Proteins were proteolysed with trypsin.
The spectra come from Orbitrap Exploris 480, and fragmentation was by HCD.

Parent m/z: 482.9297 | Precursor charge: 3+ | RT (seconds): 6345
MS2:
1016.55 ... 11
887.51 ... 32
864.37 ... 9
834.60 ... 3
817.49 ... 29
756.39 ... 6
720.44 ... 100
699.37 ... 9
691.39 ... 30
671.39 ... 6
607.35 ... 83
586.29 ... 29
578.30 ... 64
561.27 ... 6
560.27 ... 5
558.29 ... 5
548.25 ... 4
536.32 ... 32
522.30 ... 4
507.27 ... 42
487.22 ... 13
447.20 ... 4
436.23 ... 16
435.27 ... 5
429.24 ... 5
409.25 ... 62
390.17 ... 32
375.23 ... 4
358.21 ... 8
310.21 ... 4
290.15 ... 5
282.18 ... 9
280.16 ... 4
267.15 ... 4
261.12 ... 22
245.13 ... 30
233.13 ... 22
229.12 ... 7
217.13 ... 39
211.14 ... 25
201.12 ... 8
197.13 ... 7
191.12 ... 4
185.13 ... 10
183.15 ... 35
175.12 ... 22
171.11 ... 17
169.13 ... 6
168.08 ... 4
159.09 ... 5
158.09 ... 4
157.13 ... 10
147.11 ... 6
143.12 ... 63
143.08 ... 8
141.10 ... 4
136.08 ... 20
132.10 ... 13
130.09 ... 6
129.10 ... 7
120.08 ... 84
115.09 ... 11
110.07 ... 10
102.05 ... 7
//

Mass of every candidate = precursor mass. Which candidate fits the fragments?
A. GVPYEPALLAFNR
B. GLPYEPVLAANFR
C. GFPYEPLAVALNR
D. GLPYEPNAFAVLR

Option B: GLPYEPVLAANFR. Matched b and y fragment ions: 3 for A, 10 for B, 1 for C and 5 for D.

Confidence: 0.99
Assignments:
102.05	imm E
120.08	imm F
136.08	imm Y
143.12	a_2
158.09	y_1-NH3
171.11	b_2
175.12	y_1
310.21	int. PVL
390.17	int. PYE
436.23	y_3
487.22	int. PYEP
507.27	y_4
560.27	b_5
578.30	y_5
586.29	int. PYEPV
691.39	y_6
699.37	int. PYEPVL
756.39	b_7
887.51	y_8
1016.55	y_9
Probable second peptide in the scan: FPLATFLR, charge 2, m/z 482.78; its peaks: b_2 245.13, b_3 358.21, b_4 429.24, y_3 435.27, y_4 536.32, y_5 607.35, y_6 720.44, y_7 817.49